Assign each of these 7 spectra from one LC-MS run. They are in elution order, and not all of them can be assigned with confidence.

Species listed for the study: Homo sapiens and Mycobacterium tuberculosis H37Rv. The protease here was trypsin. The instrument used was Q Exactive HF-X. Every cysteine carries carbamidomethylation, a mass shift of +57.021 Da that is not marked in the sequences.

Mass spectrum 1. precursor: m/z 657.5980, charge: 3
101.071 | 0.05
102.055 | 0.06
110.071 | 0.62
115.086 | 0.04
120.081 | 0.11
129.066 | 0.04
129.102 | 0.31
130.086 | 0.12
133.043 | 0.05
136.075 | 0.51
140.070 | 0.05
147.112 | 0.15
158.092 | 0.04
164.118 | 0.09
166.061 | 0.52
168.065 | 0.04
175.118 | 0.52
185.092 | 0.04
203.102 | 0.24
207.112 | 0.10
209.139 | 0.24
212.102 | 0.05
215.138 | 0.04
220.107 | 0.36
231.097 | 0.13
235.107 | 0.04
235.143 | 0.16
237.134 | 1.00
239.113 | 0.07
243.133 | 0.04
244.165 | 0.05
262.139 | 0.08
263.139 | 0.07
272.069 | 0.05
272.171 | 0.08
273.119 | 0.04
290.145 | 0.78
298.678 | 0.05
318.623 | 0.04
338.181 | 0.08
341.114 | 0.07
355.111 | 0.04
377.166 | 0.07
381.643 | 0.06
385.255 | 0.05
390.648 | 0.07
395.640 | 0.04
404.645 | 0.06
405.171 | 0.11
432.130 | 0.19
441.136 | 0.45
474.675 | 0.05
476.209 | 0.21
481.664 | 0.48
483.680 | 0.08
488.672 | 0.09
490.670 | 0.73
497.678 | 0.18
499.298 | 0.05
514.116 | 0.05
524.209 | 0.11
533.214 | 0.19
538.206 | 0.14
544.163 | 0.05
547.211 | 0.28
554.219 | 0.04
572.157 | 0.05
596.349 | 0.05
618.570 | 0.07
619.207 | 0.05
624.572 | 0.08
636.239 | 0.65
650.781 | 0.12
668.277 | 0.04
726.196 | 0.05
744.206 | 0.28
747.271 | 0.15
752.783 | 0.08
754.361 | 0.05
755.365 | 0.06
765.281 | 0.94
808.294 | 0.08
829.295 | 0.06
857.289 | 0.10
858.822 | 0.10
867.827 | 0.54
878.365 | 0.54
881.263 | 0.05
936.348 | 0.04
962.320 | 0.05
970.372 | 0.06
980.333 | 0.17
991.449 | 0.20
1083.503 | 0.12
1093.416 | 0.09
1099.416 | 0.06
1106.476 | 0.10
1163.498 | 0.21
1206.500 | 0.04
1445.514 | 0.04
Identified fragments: none made
Putative IDs: no confident match

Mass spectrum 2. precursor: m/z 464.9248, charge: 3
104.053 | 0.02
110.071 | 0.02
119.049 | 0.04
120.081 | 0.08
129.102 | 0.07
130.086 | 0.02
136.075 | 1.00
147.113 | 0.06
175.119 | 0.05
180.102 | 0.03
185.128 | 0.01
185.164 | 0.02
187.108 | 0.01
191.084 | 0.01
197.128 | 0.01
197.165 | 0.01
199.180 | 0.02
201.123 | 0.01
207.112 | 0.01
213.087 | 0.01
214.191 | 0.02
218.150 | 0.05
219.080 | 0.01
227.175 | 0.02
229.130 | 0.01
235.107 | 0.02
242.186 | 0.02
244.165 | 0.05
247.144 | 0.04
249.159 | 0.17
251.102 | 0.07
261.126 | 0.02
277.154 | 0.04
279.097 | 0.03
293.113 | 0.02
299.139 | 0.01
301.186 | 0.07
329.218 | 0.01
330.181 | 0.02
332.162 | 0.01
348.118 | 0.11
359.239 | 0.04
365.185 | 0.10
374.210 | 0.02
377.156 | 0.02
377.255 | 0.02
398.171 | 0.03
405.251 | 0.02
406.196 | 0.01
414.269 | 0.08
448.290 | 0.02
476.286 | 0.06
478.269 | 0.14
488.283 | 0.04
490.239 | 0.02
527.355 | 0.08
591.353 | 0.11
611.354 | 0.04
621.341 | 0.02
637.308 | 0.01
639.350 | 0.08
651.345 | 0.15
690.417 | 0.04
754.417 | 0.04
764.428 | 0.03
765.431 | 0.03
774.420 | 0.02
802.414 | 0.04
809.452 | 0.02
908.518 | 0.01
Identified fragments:
imm Y 136.075
int YL-CO 249.159
y_4 478.269
y_5 591.353
y_3 365.185
imm F 120.081
y_5-CH4SO 527.355
b_5 639.350
y_4-CH4SO 414.269
y_1-H2O 129.102
y_3-CH4SO 301.186
b_4 476.286
y_1 147.113
y_2 218.150
a_5 611.354
int YL 277.154
y_6-CH4SO 690.417
b_6 802.414
y_6 754.417
int SFY 398.171
int IM[Oxidation] 261.126
int LIM[Oxidation] 374.210
a_4 448.290
y_1-NH3 130.086
int LI 227.175
int LI-CO 199.180
a_2 214.191
int SF 235.107
imm M 104.053
b_5-H2O 621.341
a_6 774.420
b_2 242.186
int SF-CO 207.112
int IM[Oxidation]A 332.162
b_3 329.218
y_2-NH3 201.123
int M[Oxidation]A-CO 191.084
int M[Oxidation]A 219.080
Putative IDs: {"KLSFYYLIM[Oxidation]AK": "99%"}
Share of listed intensity explained: 73%; Order not shown by the fragments: K1-L2

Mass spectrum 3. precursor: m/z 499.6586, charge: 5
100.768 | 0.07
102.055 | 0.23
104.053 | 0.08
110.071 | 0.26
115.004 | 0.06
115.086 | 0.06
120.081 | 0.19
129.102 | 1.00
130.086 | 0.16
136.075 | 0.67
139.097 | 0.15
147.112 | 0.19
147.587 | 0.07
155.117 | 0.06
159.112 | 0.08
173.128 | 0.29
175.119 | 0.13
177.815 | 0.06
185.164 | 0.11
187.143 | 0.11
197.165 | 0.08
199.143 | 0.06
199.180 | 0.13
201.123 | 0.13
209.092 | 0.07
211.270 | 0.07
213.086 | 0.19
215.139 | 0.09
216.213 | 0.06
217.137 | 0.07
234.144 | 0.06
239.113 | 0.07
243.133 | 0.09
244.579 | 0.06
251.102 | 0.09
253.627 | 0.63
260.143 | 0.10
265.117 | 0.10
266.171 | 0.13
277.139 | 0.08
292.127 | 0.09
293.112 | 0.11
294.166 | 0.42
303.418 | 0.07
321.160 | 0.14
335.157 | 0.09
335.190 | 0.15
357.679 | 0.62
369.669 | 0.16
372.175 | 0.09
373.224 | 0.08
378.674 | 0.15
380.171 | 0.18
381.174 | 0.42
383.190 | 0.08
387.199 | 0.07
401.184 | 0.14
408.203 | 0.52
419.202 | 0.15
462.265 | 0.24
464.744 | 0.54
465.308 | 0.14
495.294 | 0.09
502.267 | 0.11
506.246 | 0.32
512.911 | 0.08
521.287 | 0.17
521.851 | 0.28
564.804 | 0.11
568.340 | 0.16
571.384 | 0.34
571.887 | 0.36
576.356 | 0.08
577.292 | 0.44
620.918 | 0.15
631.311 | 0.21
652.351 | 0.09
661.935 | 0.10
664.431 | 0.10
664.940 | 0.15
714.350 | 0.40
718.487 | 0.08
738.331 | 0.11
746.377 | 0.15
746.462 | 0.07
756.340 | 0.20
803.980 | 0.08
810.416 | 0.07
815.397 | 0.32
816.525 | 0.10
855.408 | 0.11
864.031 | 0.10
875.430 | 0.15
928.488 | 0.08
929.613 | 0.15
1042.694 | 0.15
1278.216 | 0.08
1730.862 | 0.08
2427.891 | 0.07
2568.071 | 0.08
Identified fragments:
imm Y 136.075
y_6^2+ 357.679
y_8^2+ 464.744
y_7^2+ 408.203
y_5 577.292
y_6 714.350
y_7 815.397
imm H 110.071
y_4 462.265
imm E 102.055
b_5 631.311
y_9^2+ 521.287
b_7 875.430
y_13^2+ 746.377
y_1 175.119
y_10^2+ 564.804
b_4 502.267
b_2 260.143
int LEE 372.175
y_8 928.488
imm M 104.053
b_3 373.224
y_14^2+ 810.416
Putative IDs: {"KMLEEIMKYEASILTHDSSIR": "99%"}
Share of listed intensity explained: 34%; Order not shown by the fragments: K1-M2, I6-M7, Y9-A11, S18-I20

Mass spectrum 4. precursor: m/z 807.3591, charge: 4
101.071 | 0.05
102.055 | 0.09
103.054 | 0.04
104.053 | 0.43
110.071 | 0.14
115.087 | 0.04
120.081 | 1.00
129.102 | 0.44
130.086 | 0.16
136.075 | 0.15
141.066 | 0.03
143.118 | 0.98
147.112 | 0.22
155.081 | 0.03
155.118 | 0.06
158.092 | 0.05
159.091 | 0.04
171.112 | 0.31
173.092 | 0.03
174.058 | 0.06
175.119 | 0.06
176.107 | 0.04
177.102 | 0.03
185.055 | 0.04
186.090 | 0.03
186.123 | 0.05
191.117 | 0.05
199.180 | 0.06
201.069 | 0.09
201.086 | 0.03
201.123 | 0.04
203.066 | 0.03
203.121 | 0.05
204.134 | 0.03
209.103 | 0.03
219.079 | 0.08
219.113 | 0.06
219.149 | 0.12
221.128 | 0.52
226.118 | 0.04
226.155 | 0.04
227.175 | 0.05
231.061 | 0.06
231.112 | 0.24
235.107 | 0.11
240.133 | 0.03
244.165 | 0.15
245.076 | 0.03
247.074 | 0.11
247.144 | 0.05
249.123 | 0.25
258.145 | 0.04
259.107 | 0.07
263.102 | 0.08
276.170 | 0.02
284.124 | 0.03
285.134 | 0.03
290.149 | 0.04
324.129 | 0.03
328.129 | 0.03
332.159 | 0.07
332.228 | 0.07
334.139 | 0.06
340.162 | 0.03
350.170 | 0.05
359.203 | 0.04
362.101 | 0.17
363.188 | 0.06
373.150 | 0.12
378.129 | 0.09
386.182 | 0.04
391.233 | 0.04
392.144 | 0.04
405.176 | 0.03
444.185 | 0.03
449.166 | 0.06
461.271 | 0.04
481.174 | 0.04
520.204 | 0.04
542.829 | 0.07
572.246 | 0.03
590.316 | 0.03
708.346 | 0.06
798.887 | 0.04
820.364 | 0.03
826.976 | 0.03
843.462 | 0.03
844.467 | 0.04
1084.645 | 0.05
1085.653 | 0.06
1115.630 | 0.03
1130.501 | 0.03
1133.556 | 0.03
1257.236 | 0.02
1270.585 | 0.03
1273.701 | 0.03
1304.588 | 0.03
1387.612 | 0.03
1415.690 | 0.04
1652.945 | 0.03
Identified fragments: none made
Putative IDs: unidentified

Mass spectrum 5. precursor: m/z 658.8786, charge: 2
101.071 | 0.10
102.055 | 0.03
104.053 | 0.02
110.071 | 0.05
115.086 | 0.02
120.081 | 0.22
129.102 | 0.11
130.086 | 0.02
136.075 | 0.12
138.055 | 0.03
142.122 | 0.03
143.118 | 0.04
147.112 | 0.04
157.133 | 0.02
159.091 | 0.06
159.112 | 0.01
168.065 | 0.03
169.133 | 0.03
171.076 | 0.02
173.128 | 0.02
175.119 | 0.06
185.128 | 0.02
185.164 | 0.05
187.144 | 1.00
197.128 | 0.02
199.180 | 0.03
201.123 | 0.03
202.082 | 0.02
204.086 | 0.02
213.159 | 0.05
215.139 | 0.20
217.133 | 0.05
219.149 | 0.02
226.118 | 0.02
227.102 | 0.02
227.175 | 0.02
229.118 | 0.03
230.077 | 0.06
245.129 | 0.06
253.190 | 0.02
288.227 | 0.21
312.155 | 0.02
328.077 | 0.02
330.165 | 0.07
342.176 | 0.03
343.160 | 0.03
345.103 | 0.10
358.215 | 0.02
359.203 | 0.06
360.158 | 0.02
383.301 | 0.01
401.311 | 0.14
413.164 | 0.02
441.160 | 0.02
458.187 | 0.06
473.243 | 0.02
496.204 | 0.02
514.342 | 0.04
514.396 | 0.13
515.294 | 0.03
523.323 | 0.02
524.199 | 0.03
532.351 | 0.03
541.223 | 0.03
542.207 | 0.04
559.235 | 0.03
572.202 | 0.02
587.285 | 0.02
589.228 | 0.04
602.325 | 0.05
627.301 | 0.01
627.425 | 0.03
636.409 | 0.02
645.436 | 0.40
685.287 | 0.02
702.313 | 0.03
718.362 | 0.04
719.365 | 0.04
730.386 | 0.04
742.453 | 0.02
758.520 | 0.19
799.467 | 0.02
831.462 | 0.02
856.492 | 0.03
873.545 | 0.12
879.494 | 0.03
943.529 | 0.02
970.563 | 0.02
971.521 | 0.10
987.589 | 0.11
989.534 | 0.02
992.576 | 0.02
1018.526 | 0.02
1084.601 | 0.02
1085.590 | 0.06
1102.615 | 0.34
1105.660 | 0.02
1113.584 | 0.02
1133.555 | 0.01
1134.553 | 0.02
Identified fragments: none made
Putative IDs: unknown

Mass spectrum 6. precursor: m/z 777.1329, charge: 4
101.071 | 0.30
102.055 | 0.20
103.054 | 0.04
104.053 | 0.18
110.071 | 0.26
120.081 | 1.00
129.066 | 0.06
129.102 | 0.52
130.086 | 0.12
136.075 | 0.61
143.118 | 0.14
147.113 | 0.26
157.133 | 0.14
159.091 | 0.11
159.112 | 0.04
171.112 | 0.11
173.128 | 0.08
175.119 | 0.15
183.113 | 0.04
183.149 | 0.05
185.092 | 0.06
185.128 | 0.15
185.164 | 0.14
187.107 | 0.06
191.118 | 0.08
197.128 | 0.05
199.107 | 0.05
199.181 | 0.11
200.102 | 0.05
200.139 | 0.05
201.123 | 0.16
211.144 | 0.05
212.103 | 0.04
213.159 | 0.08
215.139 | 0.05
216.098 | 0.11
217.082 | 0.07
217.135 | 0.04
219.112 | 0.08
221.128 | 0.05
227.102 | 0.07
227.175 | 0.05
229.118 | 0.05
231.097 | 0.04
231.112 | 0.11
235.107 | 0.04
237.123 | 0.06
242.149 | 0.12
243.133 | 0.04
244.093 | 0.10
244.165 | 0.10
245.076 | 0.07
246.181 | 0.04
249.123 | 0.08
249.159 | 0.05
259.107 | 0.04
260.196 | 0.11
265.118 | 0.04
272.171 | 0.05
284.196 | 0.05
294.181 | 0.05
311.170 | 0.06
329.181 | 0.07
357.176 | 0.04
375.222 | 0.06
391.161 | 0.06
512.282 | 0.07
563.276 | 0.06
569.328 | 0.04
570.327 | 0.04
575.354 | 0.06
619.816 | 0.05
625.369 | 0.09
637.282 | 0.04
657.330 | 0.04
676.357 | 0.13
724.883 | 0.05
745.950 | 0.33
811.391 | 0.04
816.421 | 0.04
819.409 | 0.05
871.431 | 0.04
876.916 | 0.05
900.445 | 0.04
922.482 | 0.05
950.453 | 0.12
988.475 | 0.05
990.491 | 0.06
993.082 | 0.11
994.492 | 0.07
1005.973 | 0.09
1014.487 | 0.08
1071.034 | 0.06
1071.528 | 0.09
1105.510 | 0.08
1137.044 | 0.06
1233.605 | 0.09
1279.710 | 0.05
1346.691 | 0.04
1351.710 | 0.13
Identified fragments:
imm F 120.081
imm Y 136.075
y_1-H2O 129.102
imm Q 101.071
imm H 110.071
y_1 147.113
imm M 104.053
b_2 201.123
y_15^2+ 950.453
y_1-NH3 130.086
y_2 260.196
y_17^2+ M+1 1071.528
y_10 1233.605
y_16-NH3^2+ 1005.973
y_5 625.369
a_2 173.128
y_9 1105.510
y_16^2+ 1014.487
b_3 329.181
y_4 512.282
y_17^2+ 1071.034
y_3 375.222
int QFD 391.161
y_8 990.491
b_3-H2O 311.170
y_13^2+ 819.409
y_14^2+ 876.916
b_2-H2O 183.113
y_11 1346.691
b_5 570.327
b_7-H2O 816.421
Putative IDs: {"LSQLQTYMIQFDQYIKDSYDLHDLK": "99%"}
Share of listed intensity explained: 49%; Order not shown by the fragments: L1-S2, L4-Q5, T6-M8, Q13-Y14, S18-D20

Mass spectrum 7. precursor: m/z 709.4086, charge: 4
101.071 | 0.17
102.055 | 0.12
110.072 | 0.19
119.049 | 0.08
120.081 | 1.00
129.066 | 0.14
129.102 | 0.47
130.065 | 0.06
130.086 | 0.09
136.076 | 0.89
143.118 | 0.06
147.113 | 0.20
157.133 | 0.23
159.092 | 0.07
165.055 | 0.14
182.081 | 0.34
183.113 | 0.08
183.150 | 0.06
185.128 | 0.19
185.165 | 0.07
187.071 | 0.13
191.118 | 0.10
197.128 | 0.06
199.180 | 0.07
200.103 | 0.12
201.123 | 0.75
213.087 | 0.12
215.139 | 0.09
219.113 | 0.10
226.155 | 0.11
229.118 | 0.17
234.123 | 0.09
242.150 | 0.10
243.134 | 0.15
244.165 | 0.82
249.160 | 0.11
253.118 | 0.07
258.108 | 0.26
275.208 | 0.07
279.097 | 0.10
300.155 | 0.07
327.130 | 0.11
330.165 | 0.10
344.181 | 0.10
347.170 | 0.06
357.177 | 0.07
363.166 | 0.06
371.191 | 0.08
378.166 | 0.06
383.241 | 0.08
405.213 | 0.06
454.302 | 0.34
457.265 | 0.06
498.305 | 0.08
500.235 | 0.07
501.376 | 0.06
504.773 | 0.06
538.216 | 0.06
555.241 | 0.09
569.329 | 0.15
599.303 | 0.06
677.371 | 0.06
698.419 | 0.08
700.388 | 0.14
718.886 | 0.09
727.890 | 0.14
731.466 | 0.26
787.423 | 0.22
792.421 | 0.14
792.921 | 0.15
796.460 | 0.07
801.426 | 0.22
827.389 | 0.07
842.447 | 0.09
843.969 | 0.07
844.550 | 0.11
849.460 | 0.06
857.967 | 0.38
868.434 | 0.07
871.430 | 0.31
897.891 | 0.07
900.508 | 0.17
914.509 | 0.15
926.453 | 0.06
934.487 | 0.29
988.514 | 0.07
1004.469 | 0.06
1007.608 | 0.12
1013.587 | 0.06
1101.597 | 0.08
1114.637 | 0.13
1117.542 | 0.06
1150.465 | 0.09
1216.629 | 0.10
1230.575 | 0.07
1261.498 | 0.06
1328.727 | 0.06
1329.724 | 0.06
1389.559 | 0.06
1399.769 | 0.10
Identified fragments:
imm F 120.081
imm Y 136.076
y_1-H2O 129.102
b_14^2+ 857.967
y_6 731.466
b_13^2+ 801.426
y_1 147.113
imm H 110.072
imm Q 101.071
b_15^2+ 914.509
b_13-H2O^2+ M+1 792.921
b_12^2+ 727.890
b_13-H2O^2+ 792.421
imm E 102.055
y_8 1007.608
y_7 844.550
int ITE 344.181
y_1-NH3 130.086
b_12-H2O^2+ 718.886
b_6 698.419
b_4 498.305
y_2 275.208
b_11^2+ 677.371
y_4 501.376
b_14-NH3^2+ 849.460
int ITEL 457.265
Putative IDs: {"RLIDLSIQNYHTFLIYITELLKK": "99%"}
Share of listed intensity explained: 37%; Order not shown by the fragments: R1-D4, L5-S6, I7-H11, T18-E19
Looks chimeric with: VGLSGMAIADVTLLSGFHALR (3+), giving y_6 700.388, y_7 787.423, y_8 900.508, y_9 1013.587, y_10 1114.637, y_12 1328.727, y_13 1399.769